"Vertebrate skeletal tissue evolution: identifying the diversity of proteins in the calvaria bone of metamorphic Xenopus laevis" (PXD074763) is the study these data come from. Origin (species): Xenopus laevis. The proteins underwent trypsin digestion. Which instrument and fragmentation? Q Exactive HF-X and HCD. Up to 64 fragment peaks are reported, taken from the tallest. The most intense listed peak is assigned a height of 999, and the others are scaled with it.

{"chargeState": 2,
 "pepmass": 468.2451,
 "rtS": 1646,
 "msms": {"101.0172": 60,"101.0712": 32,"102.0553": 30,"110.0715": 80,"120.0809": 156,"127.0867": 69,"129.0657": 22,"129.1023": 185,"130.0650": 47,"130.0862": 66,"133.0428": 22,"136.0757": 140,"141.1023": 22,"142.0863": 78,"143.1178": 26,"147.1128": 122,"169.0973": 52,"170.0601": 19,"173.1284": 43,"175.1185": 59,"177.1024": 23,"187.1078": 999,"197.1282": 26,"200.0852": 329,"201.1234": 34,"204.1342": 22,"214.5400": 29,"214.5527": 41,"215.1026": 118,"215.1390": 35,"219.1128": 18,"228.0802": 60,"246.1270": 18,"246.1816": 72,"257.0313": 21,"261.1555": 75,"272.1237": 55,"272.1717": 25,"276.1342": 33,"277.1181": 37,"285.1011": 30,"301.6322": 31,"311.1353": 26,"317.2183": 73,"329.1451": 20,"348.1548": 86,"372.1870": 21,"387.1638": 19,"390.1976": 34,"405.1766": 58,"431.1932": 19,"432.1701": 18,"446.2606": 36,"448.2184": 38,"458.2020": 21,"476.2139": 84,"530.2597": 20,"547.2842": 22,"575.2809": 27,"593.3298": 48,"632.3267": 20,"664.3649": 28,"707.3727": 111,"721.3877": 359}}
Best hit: DVGAFEAVK (secure, 99%)
Modifications: none; Elemental formula: C42H66N10O14; Explained intensity: 57%; Precursor neutral mass: 934.476 Da
Fragment ions: y1 at 147.11; y2 at 246.18; y3 at 317.22; y4 at 446.26; y5 at 593.33; y6 at 664.36; y7 at 721.39; b2 at 215.10; b3 at 272.12; y1-H2O at 129.10; y1-NH3 at 130.09; a2 at 187.11; int GA-CO at 101.07; int GA at 129.07; int AF at 219.11; int GAF at 276.13; int FE at 277.12; int AFE at 348.15; int GAFE at 405.18; E immonium at 102.06; F immonium at 120.08